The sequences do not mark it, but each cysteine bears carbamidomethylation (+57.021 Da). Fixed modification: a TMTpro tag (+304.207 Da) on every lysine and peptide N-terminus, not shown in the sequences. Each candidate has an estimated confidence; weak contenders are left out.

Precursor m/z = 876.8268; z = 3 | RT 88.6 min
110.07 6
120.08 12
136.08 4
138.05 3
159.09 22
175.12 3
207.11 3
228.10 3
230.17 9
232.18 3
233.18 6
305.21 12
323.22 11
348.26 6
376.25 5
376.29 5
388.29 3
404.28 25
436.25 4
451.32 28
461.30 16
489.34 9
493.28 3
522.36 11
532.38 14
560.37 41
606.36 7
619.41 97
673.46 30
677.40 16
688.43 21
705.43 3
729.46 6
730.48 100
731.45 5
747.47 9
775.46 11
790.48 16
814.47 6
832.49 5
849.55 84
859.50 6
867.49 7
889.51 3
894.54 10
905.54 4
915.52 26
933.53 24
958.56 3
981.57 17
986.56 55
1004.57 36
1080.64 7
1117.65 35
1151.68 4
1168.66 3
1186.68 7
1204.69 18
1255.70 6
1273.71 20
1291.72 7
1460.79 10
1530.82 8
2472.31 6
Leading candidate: AIAQSGTALSSWAVSFQPAK - almost certain
Chemical formula: C107[13C]14H192N26[15N]4O34
Intensity explained: 59%
Cleavages seen: 19 of 19
Protein: Neuroligin-1 (Nlgn1, Q62765)
Residues: 312-331
Organism: Rattus norvegicus
Order not shown by the fragments: none
Identified fragments: {"imm. F": 120.08, "imm. W": 159.09, "tag ion": 305.21, "a1": 348.26, "b1": 376.25, "y1": 451.32, "b2": 489.34, "y2": 522.36, "a3": 532.38, "b3": 560.37, "y3": 619.41, "b4": 688.43, "y4-H2O": 729.46, "y4": 747.47, "b5": 775.46, "b6-H2O": 814.47, "b6": 832.49, "y5": 894.54, "a7": 905.54, "b7-H2O": 915.52, "b7": 933.53, "y6": 981.57, "b8-H2O": 986.56, "b8": 1004.57, "y7": 1080.64, "b9": 1117.65, "y8": 1151.68, "b10-H2O": 1186.68, "b10": 1204.69, "b11-H2O": 1273.71, "b11": 1291.72, "b13-H2O": 1530.82}

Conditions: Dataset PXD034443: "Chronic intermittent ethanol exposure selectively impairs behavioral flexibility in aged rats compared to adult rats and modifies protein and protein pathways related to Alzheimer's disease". Species of origin: Rattus norvegicus. Recorded for this sample: material: hippocampus; time: aged (70 weeks old at start); tmt mix: ethanol gavage and water gavage rats; fraction: 19. For digestion, trypsin was used. The mass spectrometer used for acquisition was Q Exactive HF.